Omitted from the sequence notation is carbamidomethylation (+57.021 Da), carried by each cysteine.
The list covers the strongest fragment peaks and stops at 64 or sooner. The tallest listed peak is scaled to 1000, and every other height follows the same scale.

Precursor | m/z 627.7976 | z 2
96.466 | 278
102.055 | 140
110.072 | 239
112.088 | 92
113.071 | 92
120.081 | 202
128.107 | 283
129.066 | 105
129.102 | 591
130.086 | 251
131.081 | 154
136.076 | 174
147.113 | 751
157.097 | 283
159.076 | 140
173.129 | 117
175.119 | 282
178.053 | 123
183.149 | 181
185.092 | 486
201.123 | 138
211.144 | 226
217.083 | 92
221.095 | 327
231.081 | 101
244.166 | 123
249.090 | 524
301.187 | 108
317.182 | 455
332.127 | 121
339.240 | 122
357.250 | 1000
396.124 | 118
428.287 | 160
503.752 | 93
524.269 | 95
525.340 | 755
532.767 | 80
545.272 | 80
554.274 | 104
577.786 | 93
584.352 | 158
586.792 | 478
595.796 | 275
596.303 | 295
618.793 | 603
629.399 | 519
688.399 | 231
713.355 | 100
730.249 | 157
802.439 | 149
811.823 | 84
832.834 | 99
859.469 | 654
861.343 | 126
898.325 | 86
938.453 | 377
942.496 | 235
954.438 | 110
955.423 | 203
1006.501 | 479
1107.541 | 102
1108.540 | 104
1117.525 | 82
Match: M[Oxidation]TM[Oxidation]GNYPAPLK
Conf.: almost certain, 99%
Competing matches: nothing close
PTMs: oxidation on M1 and oxidation on M3; Calculated mass: 1253.5784 Da; Backbone bonds with an ion: 9 of 10; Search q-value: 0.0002; From protein: Trifunctional enzyme subunit alpha, mitochondrial (WBGene00099283, A0A2A6BV34); Species: Pristionchus pacificus; Order not fixed by the main ion series: P9-L10
Identified fragments:
129.102 → y1-H2O
130.086 → y1-NH3
136.076 → immonium Y
147.113 → y1
183.149 → int(PL-CO)
185.092 → b2-CH4SO
211.144 → int(PL)
221.095 → a2
231.081 → b2-H2O
249.090 → b2
332.127 → b3-CH4SO
339.240 → y3-H2O
357.250 → y3
396.124 → b3
428.287 → y4
503.752 → y9²⁺
525.340 → y5
545.272 → y10-H2O²⁺
554.274 → y10²⁺
595.796 → precursor-CH4SO²⁺
596.303 → precursor-CH4SO²⁺ M+1
618.793 → precursor-H2O²⁺
688.399 → y6
730.249 → b6
802.439 → y7
859.469 → y8
942.496 → y9-CH4SO
1006.501 → y9
1107.541 → y10
1108.540 → y10 M+1

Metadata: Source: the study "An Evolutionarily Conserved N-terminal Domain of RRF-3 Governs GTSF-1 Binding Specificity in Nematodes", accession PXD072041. Species in the dataset: Caenorhabditis briggsae and Pristionchus pacificus. Sample conditions: material: whole animals (gravid adults); genotype: wild type; treatment: IgG control (rabbit IgG); time: adult; extract: immunoprecipitation. The protease here was trypsin. How were the spectra acquired? On Q Exactive Plus, using HCD.